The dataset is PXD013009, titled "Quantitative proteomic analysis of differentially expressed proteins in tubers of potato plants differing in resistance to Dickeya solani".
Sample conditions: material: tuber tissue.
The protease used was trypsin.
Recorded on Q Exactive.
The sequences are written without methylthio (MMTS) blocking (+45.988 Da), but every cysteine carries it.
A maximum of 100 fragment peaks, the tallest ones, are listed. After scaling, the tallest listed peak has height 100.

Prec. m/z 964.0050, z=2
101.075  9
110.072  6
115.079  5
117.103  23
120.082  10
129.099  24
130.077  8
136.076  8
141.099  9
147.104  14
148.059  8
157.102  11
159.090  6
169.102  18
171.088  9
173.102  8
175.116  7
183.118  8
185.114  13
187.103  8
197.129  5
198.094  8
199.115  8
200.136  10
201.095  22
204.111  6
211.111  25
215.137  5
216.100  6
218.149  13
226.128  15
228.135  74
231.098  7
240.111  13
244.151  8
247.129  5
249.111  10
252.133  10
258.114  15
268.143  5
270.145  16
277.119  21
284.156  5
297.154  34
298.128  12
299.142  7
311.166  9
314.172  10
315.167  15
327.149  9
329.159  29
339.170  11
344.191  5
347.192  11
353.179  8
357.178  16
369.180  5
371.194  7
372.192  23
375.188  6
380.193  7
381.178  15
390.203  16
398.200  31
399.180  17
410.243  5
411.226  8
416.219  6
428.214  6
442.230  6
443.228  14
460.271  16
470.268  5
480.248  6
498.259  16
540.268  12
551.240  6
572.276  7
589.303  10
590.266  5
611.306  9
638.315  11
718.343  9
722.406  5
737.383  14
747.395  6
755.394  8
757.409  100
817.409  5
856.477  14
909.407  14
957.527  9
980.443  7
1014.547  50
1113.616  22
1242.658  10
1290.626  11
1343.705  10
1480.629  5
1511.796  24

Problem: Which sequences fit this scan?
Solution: {"VQSTPATEVGTVPAEIEAK": 0.99}

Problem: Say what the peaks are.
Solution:
y2 218.149
y3 347.192
y7 757.409
y8 856.477
y9 957.527
y10 1014.547
y11 1113.616
y12 1242.658
y13 1343.705
y15 1511.796
b2 228.135
b3 315.167
y15-H2O++ 747.395
b2-NH3 211.111
b3-H2O 297.154
b4-H2O 398.200
int. TPA-H2O 252.133
int. TPA 270.145
int. AEI 314.172
int. STPA 357.178
int. TPAT 371.194
int. PAEI 411.226
int. PATEV 498.259
int. PAEIE 540.268
int. PAEIEA 611.306

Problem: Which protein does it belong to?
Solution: Induced stolon tip protein (KY290_025664, A0ABQ7UVX4), residues 6 to 24 (other genes whose proteins hold it: 1).

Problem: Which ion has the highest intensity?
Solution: You are looking at y7 at m/z 757.409, which corresponds to the last 7 residues (PAEIEAK), charge 1+.

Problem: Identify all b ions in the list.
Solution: b2 and b3.

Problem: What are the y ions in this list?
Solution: y2, y3, y7, y8, y9, y10, y11, y12, y13 and y15.